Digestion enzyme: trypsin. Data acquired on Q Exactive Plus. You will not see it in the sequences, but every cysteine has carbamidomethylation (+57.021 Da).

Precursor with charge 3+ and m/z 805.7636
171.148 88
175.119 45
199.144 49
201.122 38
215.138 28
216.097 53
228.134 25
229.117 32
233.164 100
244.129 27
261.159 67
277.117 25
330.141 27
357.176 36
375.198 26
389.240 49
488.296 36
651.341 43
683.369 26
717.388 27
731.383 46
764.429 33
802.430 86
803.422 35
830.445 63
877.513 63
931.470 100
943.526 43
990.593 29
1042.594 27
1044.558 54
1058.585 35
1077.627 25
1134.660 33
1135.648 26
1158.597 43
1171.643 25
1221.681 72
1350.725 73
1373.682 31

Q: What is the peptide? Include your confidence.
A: VVGDLAQFLVSQNLEANEVLEK
Probability correct: 99%

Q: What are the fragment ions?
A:
mz,ion
389.240,y3+ +LEK
731.383,y6+ +NEV
802.430,y7+ +A
931.470,y8+ +E
1044.558,y9+ +L
1158.597,y10+ +N
1373.682,y12+ +SQ
199.144,b2+ +VV
683.369,b7+
830.445,b8+ +F
943.526,b9+ +L
1042.594,b10+ +V
171.148,a2+
330.141,internal-SQN
357.176,internal-NLE

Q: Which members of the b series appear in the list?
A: b2, b7, b8, b9 and b10.

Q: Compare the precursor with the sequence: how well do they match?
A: The calculated m/z equals 805.7637; accordingly, the error equals -0.1 ppm.

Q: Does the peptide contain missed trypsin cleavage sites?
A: Zero missed sites.